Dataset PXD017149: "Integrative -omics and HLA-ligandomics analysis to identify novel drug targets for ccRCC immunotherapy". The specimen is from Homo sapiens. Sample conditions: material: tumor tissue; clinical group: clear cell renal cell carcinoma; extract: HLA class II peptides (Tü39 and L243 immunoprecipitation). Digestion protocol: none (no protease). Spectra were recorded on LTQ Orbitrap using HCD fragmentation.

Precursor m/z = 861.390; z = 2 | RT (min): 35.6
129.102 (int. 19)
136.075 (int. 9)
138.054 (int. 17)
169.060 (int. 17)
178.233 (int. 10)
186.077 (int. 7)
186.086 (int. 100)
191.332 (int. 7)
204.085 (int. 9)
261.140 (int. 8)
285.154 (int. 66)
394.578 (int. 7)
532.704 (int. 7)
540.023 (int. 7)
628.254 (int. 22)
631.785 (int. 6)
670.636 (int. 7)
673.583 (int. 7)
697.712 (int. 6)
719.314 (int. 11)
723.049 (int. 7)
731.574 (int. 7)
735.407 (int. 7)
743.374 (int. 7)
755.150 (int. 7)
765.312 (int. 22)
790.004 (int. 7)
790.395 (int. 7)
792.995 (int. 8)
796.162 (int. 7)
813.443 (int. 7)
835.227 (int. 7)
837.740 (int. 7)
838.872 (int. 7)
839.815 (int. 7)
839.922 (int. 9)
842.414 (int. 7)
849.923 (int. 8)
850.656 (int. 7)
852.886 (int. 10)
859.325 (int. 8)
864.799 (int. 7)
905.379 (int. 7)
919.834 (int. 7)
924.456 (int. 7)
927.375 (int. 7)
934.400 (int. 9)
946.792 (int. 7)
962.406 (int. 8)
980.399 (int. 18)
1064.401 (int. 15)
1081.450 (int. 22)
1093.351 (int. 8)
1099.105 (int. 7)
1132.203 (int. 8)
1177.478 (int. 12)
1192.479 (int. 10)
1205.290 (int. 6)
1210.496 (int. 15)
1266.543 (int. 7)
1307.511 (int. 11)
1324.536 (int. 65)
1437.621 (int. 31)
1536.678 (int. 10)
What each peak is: y2 +LE = 261.140 | y5 +HDD = 628.254 | y6 +H = 765.312 | y8 +SQ = 980.399 | y9 +T = 1081.450 | y10 +E = 1210.496 | y11 +N = 1324.536 | y12 +I = 1437.621 | y12²⁺ = 719.314 | y13 +V = 1536.678 | b2 +GQ = 186.086 | b3 +V = 285.154 | y10-H2O = 1192.479 | y11-NH3 = 1307.511 | b2-NH3 = 169.060
Possible sequences:
1. GQVINETSQHHDDLE - 99%
Modifications: none | Theoretical neutral mass: 1720.7653 Da | Explained intensity: 52% | Bonds covered: 9 of 14 | Protein match: Vimentin (VIM, P08670) | Protein's organism: Homo sapiens | Observed mass: 1720.765 Da